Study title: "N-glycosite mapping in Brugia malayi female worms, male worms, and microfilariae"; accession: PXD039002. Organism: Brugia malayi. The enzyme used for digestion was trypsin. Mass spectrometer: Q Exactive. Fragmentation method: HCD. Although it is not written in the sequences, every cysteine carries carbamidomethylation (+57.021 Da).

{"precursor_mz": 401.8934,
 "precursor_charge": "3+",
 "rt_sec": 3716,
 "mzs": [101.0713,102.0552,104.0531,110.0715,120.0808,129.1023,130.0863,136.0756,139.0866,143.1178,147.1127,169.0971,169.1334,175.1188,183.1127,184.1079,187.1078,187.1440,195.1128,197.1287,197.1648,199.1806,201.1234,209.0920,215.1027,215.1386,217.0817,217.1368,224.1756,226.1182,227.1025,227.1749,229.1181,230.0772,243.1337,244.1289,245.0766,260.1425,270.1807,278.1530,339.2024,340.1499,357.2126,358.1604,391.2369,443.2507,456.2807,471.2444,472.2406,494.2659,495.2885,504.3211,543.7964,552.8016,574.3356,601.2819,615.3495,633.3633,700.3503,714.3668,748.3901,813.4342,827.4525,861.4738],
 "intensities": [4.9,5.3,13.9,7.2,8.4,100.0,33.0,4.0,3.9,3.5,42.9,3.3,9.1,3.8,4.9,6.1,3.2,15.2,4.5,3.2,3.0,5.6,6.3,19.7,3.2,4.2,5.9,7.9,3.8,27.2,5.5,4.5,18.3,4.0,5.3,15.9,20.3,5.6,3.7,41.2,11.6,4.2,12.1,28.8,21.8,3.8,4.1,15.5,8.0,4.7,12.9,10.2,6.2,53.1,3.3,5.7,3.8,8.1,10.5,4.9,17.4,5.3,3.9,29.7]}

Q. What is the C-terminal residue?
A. The residue is lysine (K).

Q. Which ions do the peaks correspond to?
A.
m/z 102.0552: E immonium
m/z 104.0531: M immonium
m/z 129.1023: y1-H2O
m/z 130.0863: y1-NH3
m/z 147.1127: y1
m/z 187.1078: a2
m/z 199.1806: int(LI-CO)
m/z 201.1234: int(LD-CO)
m/z 215.1027: b2
m/z 215.1386: int(EL-CO)
m/z 217.0817: int(DE-CO)
m/z 227.1749: int(LI)
m/z 229.1181: int(LD)
m/z 243.1337: int(EL)
m/z 244.1289: int(DK)
m/z 245.0766: int(DE)
m/z 260.1425: y2-H2O
m/z 278.1530: y2
m/z 340.1499: int(LDE-H2O)
m/z 357.2126: int(DKL)
m/z 358.1604: int(LDE)
m/z 391.2369: y3
m/z 456.2807: b4
m/z 471.2444: int(LDEL)
m/z 472.2406: int(DKLD)
m/z 495.2885: y8++
m/z 504.3211: y4
m/z 543.7964: y9-H2O++
m/z 552.8016: y9++
m/z 615.3495: y5-H2O
m/z 633.3633: y5
m/z 700.3503: b6
m/z 748.3901: y6
m/z 813.4342: b7
m/z 861.4738: y7

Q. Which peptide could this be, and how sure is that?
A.
#1 VDKLDELIMK	secure

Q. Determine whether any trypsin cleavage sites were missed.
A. Yes: after K3 (1 in all).

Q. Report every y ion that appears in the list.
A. y1, y2, y3, y4, y5, y6, y7, y8 and y9.

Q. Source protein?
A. Adenylosuccinate lyase (bma-adsl-1, A0A0I9N4H5), residues 219 to 228.